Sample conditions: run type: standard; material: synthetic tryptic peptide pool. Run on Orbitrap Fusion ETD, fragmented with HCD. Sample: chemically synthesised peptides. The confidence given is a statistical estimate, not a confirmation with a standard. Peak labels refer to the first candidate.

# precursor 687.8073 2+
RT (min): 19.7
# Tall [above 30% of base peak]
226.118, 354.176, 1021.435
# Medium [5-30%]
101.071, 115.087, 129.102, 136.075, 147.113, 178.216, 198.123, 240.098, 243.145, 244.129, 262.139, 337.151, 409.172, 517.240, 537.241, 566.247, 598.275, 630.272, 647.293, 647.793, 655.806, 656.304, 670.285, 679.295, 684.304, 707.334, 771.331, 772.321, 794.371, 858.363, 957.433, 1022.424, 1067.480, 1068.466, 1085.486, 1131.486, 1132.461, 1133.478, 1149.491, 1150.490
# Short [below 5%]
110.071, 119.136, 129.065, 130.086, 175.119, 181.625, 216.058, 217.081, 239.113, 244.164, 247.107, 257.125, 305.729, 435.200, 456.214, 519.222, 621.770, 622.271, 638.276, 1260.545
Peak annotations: 147.11 is y1, 262.14 is y2, 409.17 is y3, 537.24 is y4, 684.30 is y5, 771.33 is y6, 858.36 is y7, 1021.44 is y8, 1149.49 is y9, 226.12 is b2, 354.18 is b3, 517.24 is b4, 129.10 is y1-H2O, 130.09 is y1-NH3, 244.13 is y2-H2O, 519.22 is y4-H2O, 707.33 is y6-CH4SO, 794.37 is y7-CH4SO, 957.43 is y8-CH4SO, 1085.49 is y9-CH4SO, 1131.49 is y9-H2O, 1132.46 is y9-NH3, 566.25 is y9-H2O 2+, 630.27 is y10-H2O 2+, 337.15 is b3-NH3, 198.12 is a2, 655.81 is p-CH4SO 2+, 679.30 is p-NH3 2+, 257.13 is internal-QQ, 101.07 is imm Q, 136.08 is imm Y, 772.32 is y6 isotope, 1022.42 is y8 isotope, 1133.48 is y9-NH3 isotope, 1150.49 is y9 isotope
Rank 1: PQQYSSFQM(ox)DK
Chance of being right: 0.90
Modifications: oxidation on M9
Formula: C59H87N15O21S
Theoretical neutral mass: 1373.5922 Da
Observed mass: 1373.600 Da
Peptide ends: one end was not made by the enzyme